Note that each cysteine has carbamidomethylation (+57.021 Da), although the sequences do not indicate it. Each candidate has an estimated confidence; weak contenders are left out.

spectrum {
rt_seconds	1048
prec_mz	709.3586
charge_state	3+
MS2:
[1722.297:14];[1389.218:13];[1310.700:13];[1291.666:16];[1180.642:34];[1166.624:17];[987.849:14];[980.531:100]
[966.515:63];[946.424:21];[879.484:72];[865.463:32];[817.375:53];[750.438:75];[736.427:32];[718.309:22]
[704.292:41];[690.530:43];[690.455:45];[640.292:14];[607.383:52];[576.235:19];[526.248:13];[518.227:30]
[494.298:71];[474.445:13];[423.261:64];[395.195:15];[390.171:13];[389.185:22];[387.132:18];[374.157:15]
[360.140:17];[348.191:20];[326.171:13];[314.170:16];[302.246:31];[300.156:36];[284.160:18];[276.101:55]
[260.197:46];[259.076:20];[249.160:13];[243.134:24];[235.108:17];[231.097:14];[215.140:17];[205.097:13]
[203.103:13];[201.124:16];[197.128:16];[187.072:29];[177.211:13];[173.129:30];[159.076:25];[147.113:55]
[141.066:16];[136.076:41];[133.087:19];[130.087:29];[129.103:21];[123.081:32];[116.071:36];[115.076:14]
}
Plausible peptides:
  ADLEM[Oxidation]QIESLTEE[Methyl]LAYLK [possible, 55%]
  ADLEM[Oxidation]QIESLTE[Methyl]ELAYLK [unlikely, 30%]
Precursor neutral mass: 2125.054 Da
Peak assignments (top candidate): y1-H2O 129.10; y1-NH3 130.09; imm. Y 136.08; y1 147.11; a2 159.08; internal-SL-CO 173.13; b2 187.07; internal-LT-H2O 197.13; internal-SL 201.12; internal-TE-CO 203.10; internal-LT 215.14; internal-TE 231.10; internal-AY 235.11; internal-LE 243.13; y2 260.20; internal-M[Oxidation]Q 276.10; b3 300.16; internal-LAY 348.19; internal-TEE[Methyl] 374.16; internal-M[Oxidation]QI 389.19; internal-LEM[Oxidation] 390.17; y3 423.26; y4 494.30; internal-LEM[Oxidation]Q 518.23; b5 576.24; y5 607.38; b6-CH4SO 640.29; b6 704.29; y6 750.44; b7 817.38; y7 879.48; b8 946.42; y8 980.53; y10 1180.64

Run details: Proteins were cut into peptides with trypsin. Mass spectrometer: Orbitrap Exploris 240.